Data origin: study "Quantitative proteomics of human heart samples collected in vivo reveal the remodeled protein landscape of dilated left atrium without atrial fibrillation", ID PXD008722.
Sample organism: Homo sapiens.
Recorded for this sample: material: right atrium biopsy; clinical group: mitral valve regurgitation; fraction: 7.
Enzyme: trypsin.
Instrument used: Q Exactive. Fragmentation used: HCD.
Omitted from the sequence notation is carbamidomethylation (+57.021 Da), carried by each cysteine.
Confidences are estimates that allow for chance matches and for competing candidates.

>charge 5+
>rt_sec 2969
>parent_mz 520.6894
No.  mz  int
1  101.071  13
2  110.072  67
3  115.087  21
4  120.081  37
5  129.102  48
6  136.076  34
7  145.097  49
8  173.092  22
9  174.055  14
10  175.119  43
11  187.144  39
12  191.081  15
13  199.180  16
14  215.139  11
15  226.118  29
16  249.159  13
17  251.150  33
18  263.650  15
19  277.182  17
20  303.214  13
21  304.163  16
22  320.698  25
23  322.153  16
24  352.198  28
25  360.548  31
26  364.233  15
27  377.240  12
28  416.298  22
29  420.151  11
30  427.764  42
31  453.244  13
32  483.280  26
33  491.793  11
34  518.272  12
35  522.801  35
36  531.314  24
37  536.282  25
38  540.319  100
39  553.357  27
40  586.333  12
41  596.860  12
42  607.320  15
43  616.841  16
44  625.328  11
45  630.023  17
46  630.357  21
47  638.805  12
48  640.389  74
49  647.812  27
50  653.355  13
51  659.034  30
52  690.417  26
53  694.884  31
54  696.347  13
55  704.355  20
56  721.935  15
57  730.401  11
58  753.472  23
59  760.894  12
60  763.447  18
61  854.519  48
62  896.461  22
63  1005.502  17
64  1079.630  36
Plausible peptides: {"TLHTTASNW(+31.99)LHLIPQTLSHLKR": "85%"}
PTMs: dioxidation on W9
Molecular formula: C116H187N35O33
Monoisotopic mass: 2598.4031 Da
Mass error: +2.9 ppm
Matched intensity: 71%
Protein match: Cytoplasmic dynein 1 heavy chain 1 (DYNC1H1, Q14204)
Position in protein: 4379-4400
Protein's organism: Homo sapiens
Neutral mass: 2598.411 Da
Order not fixed by the main ion series: T1-L2, T5-A6, N8-L10
Fragment assignments:
- Q immonium, 101.071
- H immonium, 110.072
- TA-CO internal, 145.097
- TA internal, 173.092
- y1, 175.119
- a2, 187.144
- b2, 215.139
- PQ internal, 226.118
- LH internal, 251.150
- y4++, 277.182
- y2, 303.214
- b6-H2O++, 304.163
- y5++, 320.698
- b3, 352.198
- y9+++, 360.548
- LHL internal, 364.233
- y6++, 377.240
- y3, 416.298
- SNW(+31.99) internal, 420.151
- y7++, 427.764
- b4, 453.244
- y8-NH3++, 483.280
- y8++, 491.793
- y9-H2O++, 531.314
- b5-H2O, 536.282
- y9++, 540.319
- y4, 553.357
- y10++, 596.860
- b6-H2O, 607.320
- b6, 625.328
- y15+++, 630.023
- y15+++ isotope, 630.357
- b11-H2O++, 638.805
- y5, 640.389
- b11++, 647.812
- y16+++, 659.034
- b12++, 704.355
- y12++, 721.935
- y6, 753.472
- b13++, 760.894
- y7, 854.519
- y9, 1079.630